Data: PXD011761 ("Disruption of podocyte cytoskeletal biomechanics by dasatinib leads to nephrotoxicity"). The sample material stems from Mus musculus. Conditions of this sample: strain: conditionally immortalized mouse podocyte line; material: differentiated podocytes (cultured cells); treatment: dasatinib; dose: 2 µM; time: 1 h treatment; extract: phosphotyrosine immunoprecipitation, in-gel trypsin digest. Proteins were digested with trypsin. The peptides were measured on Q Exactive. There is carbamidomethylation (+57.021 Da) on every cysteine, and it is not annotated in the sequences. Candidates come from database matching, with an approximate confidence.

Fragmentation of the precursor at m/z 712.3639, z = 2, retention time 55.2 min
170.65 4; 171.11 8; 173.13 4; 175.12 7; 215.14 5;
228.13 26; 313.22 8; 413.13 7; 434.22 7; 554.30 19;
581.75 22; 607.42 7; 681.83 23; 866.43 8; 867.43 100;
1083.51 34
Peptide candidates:
* GLGLSEPTDAGGPPR: strong
Elemental formula: C60H98N18O22
Error: +2.1 ppm
Share of listed intensity explained: 70%
Bond coverage: 6 of 14
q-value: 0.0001
Protein: Scavenger receptor class F member 2 (Scarf2, P59222)
Residues: 722-736
Measured neutral mass: 1422.713 Da
Annotated peaks: 171.11 = b_2; 175.12 = y_1; 228.13 = b_3; 434.22 = y_9^2; 554.30 = y_6; 867.43 = y_9; 1083.51 = y_11